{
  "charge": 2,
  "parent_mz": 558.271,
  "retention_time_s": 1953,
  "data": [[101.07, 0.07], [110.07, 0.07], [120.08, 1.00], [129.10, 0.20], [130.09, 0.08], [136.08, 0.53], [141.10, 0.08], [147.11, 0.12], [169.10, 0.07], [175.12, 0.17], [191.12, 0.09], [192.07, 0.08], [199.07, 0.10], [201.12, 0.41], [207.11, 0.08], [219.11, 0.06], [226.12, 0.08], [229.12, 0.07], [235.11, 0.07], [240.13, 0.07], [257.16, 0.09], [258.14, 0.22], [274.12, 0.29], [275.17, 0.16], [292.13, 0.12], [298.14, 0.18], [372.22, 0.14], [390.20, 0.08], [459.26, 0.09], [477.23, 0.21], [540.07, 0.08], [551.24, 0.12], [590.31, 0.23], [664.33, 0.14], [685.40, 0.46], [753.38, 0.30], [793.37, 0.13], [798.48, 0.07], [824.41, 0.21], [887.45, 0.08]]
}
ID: GSFAYLSDQK
Estimated probability: 0.99
Mods: none | Calculated mass: 1114.5295 Da | Explained intensity: 67% | Bonds covered: 7 of 9 | Neutral mass: 1114.527 Da
Fragment assignments: 101.07 imm. Q, 120.08 imm. F, 129.10 y1-H2O, 130.09 y1-NH3, 136.08 imm. Y, 147.11 y1, 191.12 FA-CO internal, 201.12 LS internal, 207.11 SF-CO internal, 219.11 FA internal, 235.11 SF internal, 257.16 y2-H2O, 258.14 y2-NH3, 274.12 b3-H2O, 275.17 y2, 292.13 b3, 390.20 y3, 477.23 y4, 590.31 y5, 753.38 y6, 824.41 y7

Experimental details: The digest was prepared with trypsin. Instrument for these spectra: Q Exactive HF.